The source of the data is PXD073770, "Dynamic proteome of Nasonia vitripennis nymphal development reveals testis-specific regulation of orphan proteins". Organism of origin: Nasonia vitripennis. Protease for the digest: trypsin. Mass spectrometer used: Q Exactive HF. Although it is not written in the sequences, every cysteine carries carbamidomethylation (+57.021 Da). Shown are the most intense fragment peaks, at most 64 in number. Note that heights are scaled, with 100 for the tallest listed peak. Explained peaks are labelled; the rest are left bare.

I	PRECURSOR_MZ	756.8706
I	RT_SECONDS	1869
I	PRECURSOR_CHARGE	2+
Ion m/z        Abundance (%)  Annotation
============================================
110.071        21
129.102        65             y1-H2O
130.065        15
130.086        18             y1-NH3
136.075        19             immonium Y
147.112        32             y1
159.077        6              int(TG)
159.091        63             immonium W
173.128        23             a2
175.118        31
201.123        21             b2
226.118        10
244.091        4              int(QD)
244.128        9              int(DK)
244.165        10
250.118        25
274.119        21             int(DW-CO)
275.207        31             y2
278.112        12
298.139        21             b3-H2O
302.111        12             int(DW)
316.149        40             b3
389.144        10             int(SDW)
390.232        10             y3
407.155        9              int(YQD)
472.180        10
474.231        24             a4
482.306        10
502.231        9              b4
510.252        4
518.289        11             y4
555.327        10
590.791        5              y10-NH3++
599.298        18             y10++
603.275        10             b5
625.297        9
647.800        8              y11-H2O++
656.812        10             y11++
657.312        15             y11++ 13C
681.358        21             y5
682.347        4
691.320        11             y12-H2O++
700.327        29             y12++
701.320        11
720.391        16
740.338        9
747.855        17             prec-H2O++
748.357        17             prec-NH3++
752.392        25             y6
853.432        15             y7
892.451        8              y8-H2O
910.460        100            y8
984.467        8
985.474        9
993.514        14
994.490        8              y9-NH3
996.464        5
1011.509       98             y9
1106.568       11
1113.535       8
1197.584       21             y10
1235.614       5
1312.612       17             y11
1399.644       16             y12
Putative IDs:
- ISDWTGTAYQDKK (confident)
Mods: none
Formula: C67H101N17O23
Intensity explained: 78%
Bond coverage: 12 of 12
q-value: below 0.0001
Precursor neutral mass: 1511.727 Da